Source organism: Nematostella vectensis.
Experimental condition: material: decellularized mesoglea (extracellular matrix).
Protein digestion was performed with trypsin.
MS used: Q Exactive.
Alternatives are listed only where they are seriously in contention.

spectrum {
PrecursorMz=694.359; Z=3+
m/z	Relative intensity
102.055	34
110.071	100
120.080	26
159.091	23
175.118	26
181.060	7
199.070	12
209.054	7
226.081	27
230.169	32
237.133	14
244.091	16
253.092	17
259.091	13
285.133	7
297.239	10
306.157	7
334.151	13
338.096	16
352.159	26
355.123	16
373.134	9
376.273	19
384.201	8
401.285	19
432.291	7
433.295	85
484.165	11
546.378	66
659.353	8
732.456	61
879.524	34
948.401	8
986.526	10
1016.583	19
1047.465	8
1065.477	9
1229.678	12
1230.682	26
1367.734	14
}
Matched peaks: 102.055 (a1); 110.071 (imm(H)); 120.080 (imm(F)); 159.091 (imm(W)); 226.081 (b2-H2O); 230.169 (cleaved tag); 237.133 (internal-VH); 244.091 (b2); 253.092 (internal-HD); 259.091 (internal-EE); 285.133 (internal-HF); 306.157 (internal-FW-CO); 334.151 (internal-FW); 352.159 (internal-VHD); 355.123 (b3-H2O); 373.134 (b3); 376.273 (y1); 384.201 (internal-VHF); 433.295 (y2); 484.165 (b4-H2O); 546.378 (y3); 732.456 (y4); 879.524 (y5); 948.401 (b8-H2O); 1016.583 (y6); 1047.465 (b9-H2O); 1065.477 (b9); 1230.682 (y8); 1367.734 (y9)
Best candidate: ENEELVHDVHFWIGK(+229.16) (confidence 0.99)
Modifications: a TMT 6/10/11-plex tag on K15; Calculated monoisotopic mass: 2080.0581 Da; Backbone bonds with an ion: 10 of 14; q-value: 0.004; Source protein: Gelsolin-like domain-containing protein (NEMVEDRAFT_v1g243391, A7S7K4); Species: Nematostella vectensis; Observed mass: 2080.055 Da